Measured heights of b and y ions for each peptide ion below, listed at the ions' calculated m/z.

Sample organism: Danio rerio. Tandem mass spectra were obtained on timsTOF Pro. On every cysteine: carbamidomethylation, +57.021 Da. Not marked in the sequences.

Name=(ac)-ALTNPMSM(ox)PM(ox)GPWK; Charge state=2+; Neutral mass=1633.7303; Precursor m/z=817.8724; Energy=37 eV
idx | mass/charge | INTENSITY | Ion
1 | 731.354 | 999 | y6
2 | 328.187 | 691 | b3
3 | 227.139 | 679 | b2
4 | 878.390 | 629 | y7
5 | 487.266 | 579 | y4
6 | 1307.558 | 579 | y11
7 | 757.355 | 555 | b7
8 | 1193.515 | 542 | y10
9 | 670.323 | 456 | b6
10 | 965.422 | 407 | y8
11 | 442.230 | 333 | b4
12 | 333.192 | 296 | y2
13 | 1096.462 | 296 | y9
14 | 430.245 | 271 | y3
15 | 539.282 | 111 | b5

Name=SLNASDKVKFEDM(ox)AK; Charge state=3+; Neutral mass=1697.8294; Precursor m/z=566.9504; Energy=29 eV
idx | mass/charge | INTENSITY | Ion
1 | 749.864 | 999 | y13^2
2 | 442.713 | 374 | y7^2
3 | 657.324 | 315 | y11^2
4 | 692.842 | 311 | y12^2
5 | 756.323 | 273 | y6
6 | 315.166 | 256 | b3
7 | 741.351 | 252 | b13^2
8 | 473.235 | 231 | b5
9 | 480.212 | 214 | y4
10 | 556.294 | 214 | y9^2
11 | 386.203 | 210 | b4
12 | 365.185 | 189 | y3
13 | 201.123 | 185 | b2
14 | 378.665 | 180 | y6^2
15 | 806.406 | 176 | y14^2
16 | 613.808 | 172 | y10^2
17 | 884.418 | 160 | y7
18 | 588.262 | 134 | b6
19 | 609.255 | 101 | y5
20 | 1111.582 | 97 | y9
21 | 667.833 | 76 | b12^2
22 | 815.426 | 55 | b8
23 | 983.487 | 38 | y8
24 | 1552.731 | 38 | b14

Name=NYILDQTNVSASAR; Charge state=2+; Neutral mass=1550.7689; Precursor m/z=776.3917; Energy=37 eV
idx | mass/charge | INTENSITY | Ion
1 | 491.257 | 999 | y5
2 | 278.114 | 784 | b2
3 | 391.198 | 624 | b3
4 | 704.369 | 549 | y7
5 | 805.416 | 495 | y8
6 | 1048.502 | 450 | y10
7 | 404.225 | 440 | y4
8 | 590.326 | 420 | y6
9 | 504.282 | 305 | b4
10 | 333.188 | 275 | y3
11 | 933.475 | 265 | y9
12 | 619.309 | 260 | b5
13 | 1161.586 | 220 | y11
14 | 1061.526 | 195 | b9
15 | 848.415 | 130 | b7
16 | 747.367 | 70 | b6
17 | 1274.670 | 70 | y12
18 | 962.458 | 50 | b8

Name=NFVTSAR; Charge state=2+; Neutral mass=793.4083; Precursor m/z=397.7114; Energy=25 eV
idx | mass/charge | INTENSITY | Ion
1 | 434.236 | 999 | y4
2 | 533.304 | 884 | y5
3 | 333.188 | 235 | y3
4 | 680.373 | 135 | y6
5 | 246.156 | 92 | y2
6 | 262.119 | 58 | b2
7 | 361.187 | 15 | b3

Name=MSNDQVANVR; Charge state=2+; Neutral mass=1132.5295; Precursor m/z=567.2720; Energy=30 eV
idx | mass/charge | INTENSITY | Ion
1 | 558.336 | 999 | y5
2 | 459.267 | 824 | y4
3 | 801.421 | 733 | y7
4 | 388.230 | 632 | y3
5 | 274.187 | 404 | y2
6 | 576.208 | 377 | b5
7 | 448.150 | 335 | b4
8 | 333.123 | 330 | b3
9 | 219.080 | 282 | b2
10 | 686.394 | 276 | y6
11 | 675.277 | 149 | b6
12 | 746.314 | 133 | b7
13 | 1002.496 | 117 | y9
14 | 915.464 | 69 | y8

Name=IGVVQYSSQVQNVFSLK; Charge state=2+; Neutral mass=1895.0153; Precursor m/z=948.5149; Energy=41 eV
idx | mass/charge | INTENSITY | Ion
1 | 497.308 | 999 | b5
2 | 1236.658 | 729 | y11
3 | 260.197 | 688 | y2
4 | 347.229 | 661 | y3
5 | 660.372 | 661 | b6
6 | 369.250 | 621 | b4
7 | 934.536 | 526 | y8
8 | 270.181 | 500 | b3
9 | 962.494 | 378 | b9
10 | 1527.780 | 297 | y13
11 | 834.436 | 283 | b8
12 | 835.467 | 283 | y7
13 | 494.297 | 257 | y4
14 | 1062.594 | 243 | y9
15 | 707.409 | 122 | y6
16 | 1061.563 | 122 | b10
17 | 1399.722 | 122 | y12

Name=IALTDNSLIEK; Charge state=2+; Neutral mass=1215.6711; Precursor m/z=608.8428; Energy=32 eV
idx | mass/charge | INTENSITY | Ion
1 | 389.239 | 999 | y3
2 | 1103.594 | 660 | y10
3 | 589.356 | 612 | y5
4 | 502.324 | 596 | y4
5 | 715.362 | 564 | b7
6 | 818.425 | 532 | y7
7 | 514.287 | 500 | b5
8 | 828.446 | 354 | b8
9 | 1032.557 | 290 | y9
10 | 628.330 | 210 | b6
11 | 703.398 | 161 | y6
12 | 919.473 | 145 | y8